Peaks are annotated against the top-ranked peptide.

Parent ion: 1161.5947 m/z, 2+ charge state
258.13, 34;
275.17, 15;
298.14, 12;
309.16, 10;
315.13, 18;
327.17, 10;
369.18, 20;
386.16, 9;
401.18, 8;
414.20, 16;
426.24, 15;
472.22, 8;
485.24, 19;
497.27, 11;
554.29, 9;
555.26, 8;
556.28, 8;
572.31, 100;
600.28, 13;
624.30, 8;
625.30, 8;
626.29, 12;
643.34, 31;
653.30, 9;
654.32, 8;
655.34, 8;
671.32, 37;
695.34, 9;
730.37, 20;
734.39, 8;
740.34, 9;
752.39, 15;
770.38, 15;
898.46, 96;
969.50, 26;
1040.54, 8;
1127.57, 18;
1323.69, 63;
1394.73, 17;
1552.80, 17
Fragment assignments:
275.17: y3
572.31: y6
643.34: y7
730.37: y8
898.46: y10
969.50: y11
1040.54: y12
1127.57: y13
1323.69: y15
1394.73: y16
1552.80: y18
258.13: b2
472.22: b4
600.28: b6
671.32: b7
770.38: b8
554.29: y6-H2O
653.30: b7-H2O
298.14: internal-PAE
315.13: internal-DAGA
369.18: internal-APAE
401.18: internal-WVD
ID: AWVDAGAVSAAPVSAAPASAPAEAGK
Probability correct: 99%
Elemental formula: C102H160N28O34; Explained intensity: 75%; Bonds covered: 15 of 25; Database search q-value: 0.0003; Protein: Putative Cytochrome c (NITMOv2_0731, A0A0K2G980); Residues: 157-182; Species: Nitrospira moscoviensis; Measured neutral mass: 2321.175 Da; Order not fixed by the main ion series: A1-W2, V3-D4, A5-G6, S9-A10, P12-V13, P17-A18, P21-E23, A24-K26

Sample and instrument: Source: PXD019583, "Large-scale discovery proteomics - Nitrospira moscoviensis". The sample was obtained from Nitrospira moscoviensis. The sample: strain: M-1; genome: NZ_CP011801.1; material: cells; medium: NOB mineral salts medium with nitrite; setting: membrane bioreactor, steady state; extract: membrane protein fraction (DDM solubilised). The peptides come from proteins digested with trypsin. MS instrument: Q Exactive.